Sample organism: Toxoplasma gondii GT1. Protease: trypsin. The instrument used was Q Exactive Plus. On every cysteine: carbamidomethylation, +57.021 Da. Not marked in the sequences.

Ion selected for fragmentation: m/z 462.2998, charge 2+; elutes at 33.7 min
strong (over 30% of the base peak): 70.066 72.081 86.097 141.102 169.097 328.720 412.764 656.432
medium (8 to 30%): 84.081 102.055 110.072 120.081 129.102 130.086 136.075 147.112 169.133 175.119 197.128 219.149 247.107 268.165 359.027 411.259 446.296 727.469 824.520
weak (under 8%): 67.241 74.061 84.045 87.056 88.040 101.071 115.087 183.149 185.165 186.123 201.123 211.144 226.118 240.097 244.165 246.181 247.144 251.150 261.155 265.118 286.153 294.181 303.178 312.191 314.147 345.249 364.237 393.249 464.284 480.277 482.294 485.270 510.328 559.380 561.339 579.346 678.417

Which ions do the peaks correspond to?
147.112	y1
246.181	y2
345.249	y3
446.296	y4
559.380	y5
656.432	y6
328.720	y6^2
727.469	y7
364.237	y7^2
824.520	y8
412.764	y8^2
197.128	b2
268.165	b3
579.346	b6
678.417	b7
129.102	y1-18
130.086	y1-17
561.339	b6-18
169.133	a2
141.102	internal-PA-28
169.097	internal-PA
183.149	internal-PL-28
201.123	internal-TV
211.144	internal-PL
294.181	internal-PLT-18
312.191	internal-PLT
411.259	internal-PLTV
480.277	internal-PAPLT
510.328	internal-PLTVV
70.066	imm. P
72.081	imm. V
74.061	imm. T
84.081	imm. K-17
86.097	imm. L/I

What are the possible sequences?
VPAPLTVVK
Estimated confidence: 0.99

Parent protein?
Leucyl aminopeptidase LAP (TGGT1_290670, S7UP88), residues 222 to 230.